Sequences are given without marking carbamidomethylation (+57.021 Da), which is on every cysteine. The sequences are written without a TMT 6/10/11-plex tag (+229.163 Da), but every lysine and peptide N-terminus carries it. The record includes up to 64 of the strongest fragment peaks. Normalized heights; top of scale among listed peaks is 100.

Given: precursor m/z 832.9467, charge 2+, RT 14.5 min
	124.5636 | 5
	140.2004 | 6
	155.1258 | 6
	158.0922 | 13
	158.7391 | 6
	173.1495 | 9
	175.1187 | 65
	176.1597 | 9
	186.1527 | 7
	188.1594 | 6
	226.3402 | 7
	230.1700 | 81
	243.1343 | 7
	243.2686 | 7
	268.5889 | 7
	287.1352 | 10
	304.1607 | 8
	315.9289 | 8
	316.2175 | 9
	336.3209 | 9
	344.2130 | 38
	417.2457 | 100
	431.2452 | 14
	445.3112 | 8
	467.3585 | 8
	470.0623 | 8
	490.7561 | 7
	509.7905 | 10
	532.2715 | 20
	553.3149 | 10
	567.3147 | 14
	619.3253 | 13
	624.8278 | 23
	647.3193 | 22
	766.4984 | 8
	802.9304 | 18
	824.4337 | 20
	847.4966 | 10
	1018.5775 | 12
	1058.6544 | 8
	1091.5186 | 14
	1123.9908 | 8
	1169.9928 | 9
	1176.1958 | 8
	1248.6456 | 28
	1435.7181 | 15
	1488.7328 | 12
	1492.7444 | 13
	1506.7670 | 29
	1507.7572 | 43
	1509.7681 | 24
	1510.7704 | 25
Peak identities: {"175.1187": "y_1", "304.1607": "y_2", "417.2457": "y_3", "532.2715": "y_4", "1018.5775": "y_6", "509.7905": "y_6²⁺", "344.2130": "b_1", "431.2452": "b_2", "647.3193": "b_4", "567.3147": "b_6²⁺", "1248.6456": "b_7", "624.8278": "b_7²⁺", "158.0922": "y_1-NH3", "287.1352": "y_2-NH3", "316.2175": "a_1", "619.3253": "a_4", "824.4337": "prec-NH3²⁺", "243.1343": "internal-LE", "230.1700": "tag ion"}
Putative peptide: NSSEKEDLER - 99%
Calculated monoisotopic mass: 1663.8783 Da; Mass error: +0.3 ppm; Intensity explained: 57%; Bonds covered: 7 of 9; Residues whose order the peaks leave open: S3-E4, K5-E6

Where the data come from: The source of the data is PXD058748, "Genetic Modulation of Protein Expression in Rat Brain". The sample was prepared from Rattus norvegicus. Experimental condition: material: whole brain. Proteins were subjected to digestion with trypsin. Setup: Orbitrap Fusion, HCD.